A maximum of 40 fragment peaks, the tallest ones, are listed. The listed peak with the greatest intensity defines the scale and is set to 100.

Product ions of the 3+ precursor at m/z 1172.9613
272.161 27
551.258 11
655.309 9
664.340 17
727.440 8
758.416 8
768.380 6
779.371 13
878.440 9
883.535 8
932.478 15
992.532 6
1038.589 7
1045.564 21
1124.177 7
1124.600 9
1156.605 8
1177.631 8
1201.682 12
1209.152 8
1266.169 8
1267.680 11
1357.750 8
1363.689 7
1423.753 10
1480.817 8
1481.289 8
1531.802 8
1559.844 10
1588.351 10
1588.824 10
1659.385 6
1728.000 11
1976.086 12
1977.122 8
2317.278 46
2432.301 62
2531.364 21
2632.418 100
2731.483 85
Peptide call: SIAAGGTDIVTVDGANVFTGGLNNYLLRPIIAE[Carbamidomethyl]K
Chance of being right: 25%
Alternatives: SIAAGGTDIVTVDGANVFTGGLNNYLLRPIIAEK[Carbamidomethyl], probability 10%
Assignments for the leading candidate: 2632.418 = y24 | 2731.483 = y25 | 2432.301 = y22 | 2317.278 = y21 | 272.161 = b3 | 2531.364 = y23 | 1976.086 = y17 | 1728.000 = y15 | 655.309 = b8-H2O | 883.535 = y7 | 1266.169 = y23^2+ | 1357.750 = y25-NH3^2+ | 727.440 = y6 | 768.380 = b9-H2O

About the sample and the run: The sample was taken from Danio rerio. Conditions of this sample: material: regenerating mandible tissue. Digestion enzyme: trypsin. The measurements were made on Q Exactive HF. Fragments with a clear isotope pattern were recalculated as singly charged ions.